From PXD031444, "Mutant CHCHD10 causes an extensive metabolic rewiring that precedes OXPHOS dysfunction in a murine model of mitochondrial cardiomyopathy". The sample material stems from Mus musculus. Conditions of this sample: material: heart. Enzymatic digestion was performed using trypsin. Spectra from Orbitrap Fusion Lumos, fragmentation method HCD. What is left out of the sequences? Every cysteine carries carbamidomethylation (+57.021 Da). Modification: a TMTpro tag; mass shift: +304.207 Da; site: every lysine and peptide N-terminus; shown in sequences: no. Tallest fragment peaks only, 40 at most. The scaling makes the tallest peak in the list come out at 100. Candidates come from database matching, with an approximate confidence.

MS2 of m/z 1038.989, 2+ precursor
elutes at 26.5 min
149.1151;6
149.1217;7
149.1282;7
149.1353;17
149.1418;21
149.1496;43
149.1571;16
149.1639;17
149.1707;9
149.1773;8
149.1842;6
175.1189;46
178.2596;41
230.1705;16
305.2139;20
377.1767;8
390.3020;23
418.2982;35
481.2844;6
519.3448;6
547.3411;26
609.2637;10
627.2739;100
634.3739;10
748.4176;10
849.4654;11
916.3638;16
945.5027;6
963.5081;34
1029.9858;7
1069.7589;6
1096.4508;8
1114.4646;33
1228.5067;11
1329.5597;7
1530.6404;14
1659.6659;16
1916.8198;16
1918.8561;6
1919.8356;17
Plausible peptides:
* LESGGTNPTSSDSYSDR 0.99
Theoretical neutral mass: 2075.9568 Da
Cleavages seen: 10 of 16
Protein: Protein phosphatase 1 regulatory subunit 12B (Ppp1r12b, Q8BG95)
Residues: 831-847
Taxon: Mus musculus
Measured neutral mass: 2075.963 Da
Assigned peaks:
  175.1189 y1
  305.2139 tag ion
  377.1767 y3
  390.3020 a1
  418.2982 b1
  519.3448 a2
  547.3411 b2
  609.2637 y5-H2O
  627.2739 y5
  634.3739 b3
  748.4176 b5
  849.4654 b6
  916.3638 y8
  945.5027 b7-H2O
  963.5081 b7
  1029.9858 prec-H2O++
  1096.4508 y10-H2O
  1114.4646 y10
  1228.5067 y11
  1329.5597 y12
  1530.6404 y15
  1659.6659 y16